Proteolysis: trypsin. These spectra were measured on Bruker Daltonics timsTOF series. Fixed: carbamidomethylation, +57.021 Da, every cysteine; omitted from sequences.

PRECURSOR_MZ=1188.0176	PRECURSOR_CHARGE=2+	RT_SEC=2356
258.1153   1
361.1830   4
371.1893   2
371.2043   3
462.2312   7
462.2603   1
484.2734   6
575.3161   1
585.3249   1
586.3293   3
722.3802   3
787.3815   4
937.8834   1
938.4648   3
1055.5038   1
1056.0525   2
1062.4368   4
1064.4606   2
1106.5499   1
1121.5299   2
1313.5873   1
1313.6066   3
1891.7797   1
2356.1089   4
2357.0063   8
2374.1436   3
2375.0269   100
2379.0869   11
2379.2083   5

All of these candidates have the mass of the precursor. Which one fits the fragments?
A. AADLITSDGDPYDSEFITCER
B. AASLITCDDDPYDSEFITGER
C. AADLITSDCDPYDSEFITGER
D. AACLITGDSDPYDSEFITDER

The answer is AADLITSDCDPYDSEFITGER, option C. Compare the matched b and y ions: 5 for A, 7 for B, 12 for C and 0 for D.

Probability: 99%
Interpreted peaks:
m/z 361.1830: y3
m/z 462.2312: y4
m/z 575.3161: y5
m/z 722.3802: y6
m/z 938.4648: y8
m/z 1313.6066: y11
m/z 1891.7797: y16
m/z 371.1893: b4
m/z 484.2734: b5
m/z 585.3249: b6
m/z 787.3815: b8
m/z 1062.4368: b10
m/z 937.8834: y16-NH3++
m/z 2375.0269: precursor